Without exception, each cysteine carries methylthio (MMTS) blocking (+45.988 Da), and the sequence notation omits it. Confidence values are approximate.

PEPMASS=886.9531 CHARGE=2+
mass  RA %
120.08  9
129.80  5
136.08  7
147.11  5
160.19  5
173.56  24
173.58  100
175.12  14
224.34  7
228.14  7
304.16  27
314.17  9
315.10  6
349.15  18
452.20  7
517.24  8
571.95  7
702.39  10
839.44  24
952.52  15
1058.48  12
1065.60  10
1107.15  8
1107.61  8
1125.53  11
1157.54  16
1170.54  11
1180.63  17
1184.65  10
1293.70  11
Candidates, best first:
#1 AYNMLDIIHAVIDER (prob. 99%)
Molecular formula: C78H125N21O24S
Calculated monoisotopic mass: 1771.8927 Da
Precursor mass error: -0.6 ppm
Protein match: Propionyl-CoA carboxylase beta chain, mitochondrial (Pccb, Q99MN9)
Protein positions: 315-329
Taxon: Mus musculus
Observed mass: 1771.892 Da
Stretches of unproven order: A1-N3, A10-D13
Interpreted peaks: 136.08: Y immonium, 175.12: y1, 304.16: y2, 349.15: b3, 702.39: y6, 839.44: y7, 952.52: y8, 1065.60: y9, 1125.53: b10-NH3, 1180.63: y10, 1293.70: y11

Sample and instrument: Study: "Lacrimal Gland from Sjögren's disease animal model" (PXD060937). The material is from Mus musculus. Lacrimal glands lysed in 8 M urea buffer, sonicated; 200 µg protein digested with trypsin/Lys-C on S-Trap; nanoLC (C18, 120 min gradient) on Orbitrap Fusion, DDA top-20 HCD, label-free quantitation. Sample details: material: lacrimal gland; strain: BALB/c; health: healthy control; time: 38 weeks of age; extract: urea lysate, S-Trap tryptic digest. Protease for the digest: trypsin. MS2 spectra: HCD, acquired on Orbitrap Fusion ETD.